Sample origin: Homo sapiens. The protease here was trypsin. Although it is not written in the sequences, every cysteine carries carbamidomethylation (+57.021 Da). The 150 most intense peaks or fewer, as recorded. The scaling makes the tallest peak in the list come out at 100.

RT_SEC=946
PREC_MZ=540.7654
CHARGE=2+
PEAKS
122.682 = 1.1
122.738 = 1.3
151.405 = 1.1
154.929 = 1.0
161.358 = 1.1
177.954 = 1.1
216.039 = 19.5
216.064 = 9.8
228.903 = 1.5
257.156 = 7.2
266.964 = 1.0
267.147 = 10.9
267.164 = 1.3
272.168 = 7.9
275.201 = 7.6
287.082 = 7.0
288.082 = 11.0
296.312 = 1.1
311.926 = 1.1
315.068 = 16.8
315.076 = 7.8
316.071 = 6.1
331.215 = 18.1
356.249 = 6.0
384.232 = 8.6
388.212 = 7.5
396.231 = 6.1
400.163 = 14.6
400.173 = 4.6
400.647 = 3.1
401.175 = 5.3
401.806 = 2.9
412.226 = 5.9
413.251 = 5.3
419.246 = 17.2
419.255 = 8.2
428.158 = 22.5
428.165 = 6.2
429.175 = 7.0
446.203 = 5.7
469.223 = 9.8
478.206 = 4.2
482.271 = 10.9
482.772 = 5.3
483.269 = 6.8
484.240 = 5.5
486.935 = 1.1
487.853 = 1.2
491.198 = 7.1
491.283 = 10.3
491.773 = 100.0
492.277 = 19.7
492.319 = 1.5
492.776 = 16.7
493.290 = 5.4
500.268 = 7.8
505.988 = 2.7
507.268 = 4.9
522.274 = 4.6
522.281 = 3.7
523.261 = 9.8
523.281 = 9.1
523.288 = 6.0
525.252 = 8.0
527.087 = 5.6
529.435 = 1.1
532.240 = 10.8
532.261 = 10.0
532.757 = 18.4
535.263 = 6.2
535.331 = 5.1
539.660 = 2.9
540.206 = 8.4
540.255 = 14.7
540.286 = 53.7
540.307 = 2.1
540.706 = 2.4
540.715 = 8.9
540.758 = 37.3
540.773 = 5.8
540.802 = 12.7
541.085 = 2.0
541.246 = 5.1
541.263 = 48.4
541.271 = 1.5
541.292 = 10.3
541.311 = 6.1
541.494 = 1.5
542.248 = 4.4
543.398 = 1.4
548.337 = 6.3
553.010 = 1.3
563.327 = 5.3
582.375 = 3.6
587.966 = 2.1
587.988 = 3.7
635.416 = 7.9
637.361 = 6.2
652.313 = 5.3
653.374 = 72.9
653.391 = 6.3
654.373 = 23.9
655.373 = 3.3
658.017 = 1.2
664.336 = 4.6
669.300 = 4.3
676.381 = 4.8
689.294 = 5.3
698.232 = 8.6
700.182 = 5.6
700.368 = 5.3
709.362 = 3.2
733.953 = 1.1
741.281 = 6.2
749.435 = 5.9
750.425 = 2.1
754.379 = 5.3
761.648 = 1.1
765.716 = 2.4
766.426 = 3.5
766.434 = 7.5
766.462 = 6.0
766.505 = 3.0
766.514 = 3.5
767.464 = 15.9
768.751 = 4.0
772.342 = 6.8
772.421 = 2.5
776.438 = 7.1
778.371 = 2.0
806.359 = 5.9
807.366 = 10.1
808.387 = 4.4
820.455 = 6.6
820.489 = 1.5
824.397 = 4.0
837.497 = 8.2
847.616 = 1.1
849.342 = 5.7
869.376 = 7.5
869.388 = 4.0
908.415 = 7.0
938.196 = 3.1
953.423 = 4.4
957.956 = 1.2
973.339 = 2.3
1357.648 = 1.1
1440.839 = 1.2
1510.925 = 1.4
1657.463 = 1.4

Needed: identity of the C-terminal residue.
Lysine, K.

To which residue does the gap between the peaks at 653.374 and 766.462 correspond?
Measured gap 113.088 versus residue mass 113.084: a match to leucine or isoleucine (L/I).

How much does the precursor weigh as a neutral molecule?
1079.516 Da. Working: subtract the proton mass 1.00728 from the m/z, then multiply by 2.

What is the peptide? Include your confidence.
Y[Phospho]ALIQHQK
Probability correct: 95%
Alternatives: nothing close

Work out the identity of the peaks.
a1+ = 216.039; a2+ = 287.082; b2+ = 315.076; a3+ = 400.163; y3+ = 412.226; y7++ = 419.246; b3+ = 428.158; p-H3PO4++ = 491.773; p-H3PO4++ iso1 = 492.277; p-H3PO4++ iso2 = 492.776; int. IQHQ = 507.268; y4-H2O+ = 522.281; y4-NH3+ = 523.261; p-NH3++ = 532.261; y5+ = 653.374; y5+ iso1 = 654.373; y5+ iso2 = 655.373; b5+ = 669.300; y6-NH3+ = 749.435; y6+ = 766.462; b6+ = 806.359; y7-NH3+ = 820.455; y7+ = 837.497

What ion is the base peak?
m/z 491.773 = p-H3PO4++; the whole peptide after loss of phosphoric acid.